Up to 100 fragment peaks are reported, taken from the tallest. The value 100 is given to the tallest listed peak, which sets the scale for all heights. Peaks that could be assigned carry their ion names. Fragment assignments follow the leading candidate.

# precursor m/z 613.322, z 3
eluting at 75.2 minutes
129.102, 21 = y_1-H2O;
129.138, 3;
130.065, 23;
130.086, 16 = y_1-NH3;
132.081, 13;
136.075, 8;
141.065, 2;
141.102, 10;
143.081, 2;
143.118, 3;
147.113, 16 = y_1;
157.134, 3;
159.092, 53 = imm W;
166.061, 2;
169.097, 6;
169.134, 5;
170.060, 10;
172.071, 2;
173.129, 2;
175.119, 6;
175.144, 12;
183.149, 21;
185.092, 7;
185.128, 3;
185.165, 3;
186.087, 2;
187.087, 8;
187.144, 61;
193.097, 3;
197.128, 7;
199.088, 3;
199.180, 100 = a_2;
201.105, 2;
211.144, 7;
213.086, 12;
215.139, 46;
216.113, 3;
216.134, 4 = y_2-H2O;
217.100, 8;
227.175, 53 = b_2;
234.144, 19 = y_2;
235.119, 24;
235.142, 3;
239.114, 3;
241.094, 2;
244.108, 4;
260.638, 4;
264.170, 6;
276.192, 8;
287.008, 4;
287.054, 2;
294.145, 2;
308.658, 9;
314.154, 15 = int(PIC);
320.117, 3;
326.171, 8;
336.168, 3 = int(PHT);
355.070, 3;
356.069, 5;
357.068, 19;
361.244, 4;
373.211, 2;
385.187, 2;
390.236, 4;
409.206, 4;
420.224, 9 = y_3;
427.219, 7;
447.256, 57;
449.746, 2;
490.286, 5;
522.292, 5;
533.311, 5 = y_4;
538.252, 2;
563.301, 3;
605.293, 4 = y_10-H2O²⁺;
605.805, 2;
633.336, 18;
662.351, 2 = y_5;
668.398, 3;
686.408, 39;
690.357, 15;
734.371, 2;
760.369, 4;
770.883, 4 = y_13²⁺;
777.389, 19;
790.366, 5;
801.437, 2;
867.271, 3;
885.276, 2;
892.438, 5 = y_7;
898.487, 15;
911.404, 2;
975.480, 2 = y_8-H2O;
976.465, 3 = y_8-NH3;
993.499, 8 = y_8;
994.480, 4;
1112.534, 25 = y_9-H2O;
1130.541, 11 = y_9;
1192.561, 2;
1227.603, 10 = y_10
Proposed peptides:
  LLAPICPHTTEELWSK [0.99]
PTMs: none
Molecular formula: C84H132N20O24S
Calculated mass: 1836.9444 Da
Backbone bonds with an ion: 11 of 15
Taxon: Priestia megaterium
Neutral mass: 1836.944 Da
Residues whose order the peaks leave open: P4-C6, T10-E11

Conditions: The sample originates from Priestia megaterium NBRC 15308 = ATCC 14581. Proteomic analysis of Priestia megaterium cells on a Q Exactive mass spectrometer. Conditions of this sample: strain: NBRC 15308 (ATCC 14581). The proteins had been digested by trypsin. Data were collected on Q Exactive.